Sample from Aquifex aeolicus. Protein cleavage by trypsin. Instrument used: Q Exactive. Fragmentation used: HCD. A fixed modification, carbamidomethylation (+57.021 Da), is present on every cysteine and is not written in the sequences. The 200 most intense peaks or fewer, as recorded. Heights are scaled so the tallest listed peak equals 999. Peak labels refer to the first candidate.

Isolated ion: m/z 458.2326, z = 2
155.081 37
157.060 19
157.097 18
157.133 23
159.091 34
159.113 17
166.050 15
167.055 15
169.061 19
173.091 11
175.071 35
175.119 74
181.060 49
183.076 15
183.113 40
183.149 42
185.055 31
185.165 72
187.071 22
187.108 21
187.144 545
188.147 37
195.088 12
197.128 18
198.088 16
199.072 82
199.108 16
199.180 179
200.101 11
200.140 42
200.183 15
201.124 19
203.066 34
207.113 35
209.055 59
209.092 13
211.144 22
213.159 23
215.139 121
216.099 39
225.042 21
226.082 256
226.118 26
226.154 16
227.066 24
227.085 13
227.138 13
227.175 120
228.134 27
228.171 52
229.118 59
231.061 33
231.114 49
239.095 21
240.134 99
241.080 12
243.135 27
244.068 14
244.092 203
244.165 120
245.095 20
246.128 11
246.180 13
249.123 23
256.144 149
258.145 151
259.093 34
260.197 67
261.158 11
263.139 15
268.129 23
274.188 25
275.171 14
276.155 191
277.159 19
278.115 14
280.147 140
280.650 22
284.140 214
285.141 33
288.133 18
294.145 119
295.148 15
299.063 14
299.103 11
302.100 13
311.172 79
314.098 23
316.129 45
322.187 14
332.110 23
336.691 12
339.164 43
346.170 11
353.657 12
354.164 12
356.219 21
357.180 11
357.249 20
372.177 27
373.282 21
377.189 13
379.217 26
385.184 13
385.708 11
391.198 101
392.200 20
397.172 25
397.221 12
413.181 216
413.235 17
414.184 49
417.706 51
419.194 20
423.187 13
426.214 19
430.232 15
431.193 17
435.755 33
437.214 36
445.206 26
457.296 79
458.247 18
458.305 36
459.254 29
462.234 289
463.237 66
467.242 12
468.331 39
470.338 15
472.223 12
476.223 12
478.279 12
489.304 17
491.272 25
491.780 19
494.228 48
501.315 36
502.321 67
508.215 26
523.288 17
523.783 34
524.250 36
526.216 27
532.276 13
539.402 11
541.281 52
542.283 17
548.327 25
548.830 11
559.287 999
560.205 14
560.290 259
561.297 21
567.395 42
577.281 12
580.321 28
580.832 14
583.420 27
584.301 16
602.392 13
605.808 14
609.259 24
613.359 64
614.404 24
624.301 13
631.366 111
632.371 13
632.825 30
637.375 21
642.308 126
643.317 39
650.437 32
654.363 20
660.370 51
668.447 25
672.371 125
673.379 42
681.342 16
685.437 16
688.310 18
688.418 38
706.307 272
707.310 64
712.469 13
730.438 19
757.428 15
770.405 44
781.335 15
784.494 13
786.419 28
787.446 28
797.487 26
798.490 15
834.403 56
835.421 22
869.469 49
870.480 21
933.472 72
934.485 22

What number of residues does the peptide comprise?
Residue count: 7.

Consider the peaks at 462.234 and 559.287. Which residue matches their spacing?
The peaks are 97.053 apart, matching proline (P) with residue mass 97.053.

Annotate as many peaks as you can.
276.16 y2
462.23 y3
559.29 y4
280.15 y4++
672.37 y5
336.69 y5++
786.42 y6
244.09 b2
357.18 b3
258.15 y2-H2O
445.21 y3-NH3
541.28 y4-H2O
654.36 y5-H2O
226.08 b2-H2O
227.07 b2-NH3
339.16 b3-H2O
216.10 a2
397.22 LPW internal
413.18 PWE internal
159.09 Imm-W
245.10 b2 iso1
277.16 y2 iso1
280.65 y4++ iso1
414.18 PWE internal iso1
463.24 y3 iso1
542.28 y4-H2O iso1
560.29 y4 iso1
561.30 y4 iso2
673.38 y5 iso1

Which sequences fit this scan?
ENLPWEK (0.98)
Probably co-isolated: TLIIVKPDAM[Oxidation]EK, charge 3, m/z 458.60; its peaks: b2 215.14, y4 494.23, y5 609.26, y6 706.31, y7 834.40, y8 933.47